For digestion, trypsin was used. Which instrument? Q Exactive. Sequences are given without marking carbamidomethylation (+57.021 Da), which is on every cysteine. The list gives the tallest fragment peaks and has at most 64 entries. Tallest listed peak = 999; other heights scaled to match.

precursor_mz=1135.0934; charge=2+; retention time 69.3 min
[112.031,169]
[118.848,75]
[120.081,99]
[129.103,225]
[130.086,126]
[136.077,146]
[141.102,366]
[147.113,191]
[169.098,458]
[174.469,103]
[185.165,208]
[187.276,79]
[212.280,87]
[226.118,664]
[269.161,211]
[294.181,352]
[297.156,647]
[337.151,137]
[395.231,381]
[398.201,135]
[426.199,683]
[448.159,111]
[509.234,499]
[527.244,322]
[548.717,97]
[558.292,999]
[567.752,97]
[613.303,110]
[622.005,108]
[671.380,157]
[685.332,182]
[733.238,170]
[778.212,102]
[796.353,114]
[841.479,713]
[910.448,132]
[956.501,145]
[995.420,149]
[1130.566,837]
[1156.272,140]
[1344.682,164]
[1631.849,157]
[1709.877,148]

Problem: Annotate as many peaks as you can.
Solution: [(120.081, "F immonium"), (129.103, "y1-18"), (130.086, "y1-17"), (136.077, "Y immonium"), (141.102, "internal PA-28"), (147.113, "y1"), (169.098, "internal PA"), (185.165, "a2"), (226.118, "internal PAG"), (294.181, "y2"), (297.156, "internal PAGA"), (395.231, "y3"), (426.199, "internal PAGAE"), (527.244, "internal PAGAET"), (558.292, "y4"), (671.380, "y5"), (841.479, "y7"), (956.501, "y8"), (1130.566, "y10"), (1344.682, "y12"), (1631.849, "y14")]

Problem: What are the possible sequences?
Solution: LVPAGAETWTISSDGLIYTFK
Estimated confidence: very high

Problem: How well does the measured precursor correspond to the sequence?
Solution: Error +2.0 ppm vs. calculated m/z 1135.0912.

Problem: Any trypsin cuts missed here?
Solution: No, none.

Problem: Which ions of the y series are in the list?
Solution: y1, y2, y3, y4, y5, y7, y8, y10, y12 and y14.

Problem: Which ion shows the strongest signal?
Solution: The signal at m/z 558.292 corresponds to y4, namely the last 4 residues (YTFK), charge 1+.